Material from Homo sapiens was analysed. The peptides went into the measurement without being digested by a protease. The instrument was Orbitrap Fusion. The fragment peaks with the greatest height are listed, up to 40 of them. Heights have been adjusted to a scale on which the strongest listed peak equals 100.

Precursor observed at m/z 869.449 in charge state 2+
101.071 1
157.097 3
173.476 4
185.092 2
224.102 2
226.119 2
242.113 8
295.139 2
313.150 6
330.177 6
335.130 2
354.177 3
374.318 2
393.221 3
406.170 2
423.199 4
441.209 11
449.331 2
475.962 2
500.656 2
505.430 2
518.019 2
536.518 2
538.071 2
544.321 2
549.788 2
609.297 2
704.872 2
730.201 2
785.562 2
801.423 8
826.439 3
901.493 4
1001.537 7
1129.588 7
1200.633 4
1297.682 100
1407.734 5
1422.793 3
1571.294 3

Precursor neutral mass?
From (m/z − 1.00728) × 2 we get 1736.883 Da.

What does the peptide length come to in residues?
Residue count: 17.

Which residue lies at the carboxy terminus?
That is glutamine (Q).

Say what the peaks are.
101.071 imm. Q | 157.097 a(2)+ | 185.092 b(2)+ | 224.102 b(3)-H2O+ | 226.119 int QP | 242.113 b(3)+ | 295.139 b(4)-H2O+ | 313.150 b(4)+ | 354.177 int PGAQ | 423.199 b(5)-H2O+ | 441.209 b(5)+ | 544.321 y(4)+ | 609.297 b(7)+ | 801.423 y(6)+ | 1001.537 y(8)+ | 1129.588 y(10)+ | 1200.633 y(11)+ | 1297.682 y(12)+ | 1407.734 y(13)-H2O+

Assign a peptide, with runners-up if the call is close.
* SPGAQPAGATVQEQLRQ, probability 0.99